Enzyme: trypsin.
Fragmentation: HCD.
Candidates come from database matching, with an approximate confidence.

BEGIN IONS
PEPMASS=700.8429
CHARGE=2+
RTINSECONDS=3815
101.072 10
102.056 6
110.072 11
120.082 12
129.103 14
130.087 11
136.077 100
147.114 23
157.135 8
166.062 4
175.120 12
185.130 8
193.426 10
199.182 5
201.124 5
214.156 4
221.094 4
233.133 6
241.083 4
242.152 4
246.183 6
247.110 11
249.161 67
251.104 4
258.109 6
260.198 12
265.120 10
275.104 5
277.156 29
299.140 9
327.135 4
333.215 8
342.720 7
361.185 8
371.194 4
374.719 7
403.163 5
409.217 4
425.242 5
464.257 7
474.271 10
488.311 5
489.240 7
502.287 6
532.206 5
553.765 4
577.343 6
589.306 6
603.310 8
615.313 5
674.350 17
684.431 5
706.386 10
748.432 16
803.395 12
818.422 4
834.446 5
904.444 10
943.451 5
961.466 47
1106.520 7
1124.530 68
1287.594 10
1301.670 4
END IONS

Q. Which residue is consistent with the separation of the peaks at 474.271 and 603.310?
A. The two peaks differ by 129.039; this matches glutamine (Q) with deamidation, residue mass 129.043.

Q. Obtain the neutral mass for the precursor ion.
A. 1399.671 Da, the result of (m/z minus 1.00728) times 2.

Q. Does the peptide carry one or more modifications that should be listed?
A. Yes, the peptide has deamidation on Q8.

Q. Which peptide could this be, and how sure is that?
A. IYYGTEAQ[Deamidated]IGER, 99%

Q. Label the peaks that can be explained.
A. y1 at 175.120, y3 at 361.185, y4 at 474.271, y5 at 603.310, y6 at 674.350, y7 at 803.395, y8 at 904.444, y9 at 961.466, y10 at 1124.530, y11 at 1287.594, b2 at 277.156, y9-H2O at 943.451, y10-H2O at 1106.520, y10-H2O^2 at 553.765, a2 at 249.161, int(YG) at 221.094, int(YY-CO) at 299.140, int(YY) at 327.135, int(AQ[Deamidated]IG) at 371.194, imm. E at 102.056, imm. Y at 136.077

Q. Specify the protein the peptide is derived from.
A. Protein-glutamine gamma-glutamyltransferase K (TGM1, P22735), residues 275 to 286.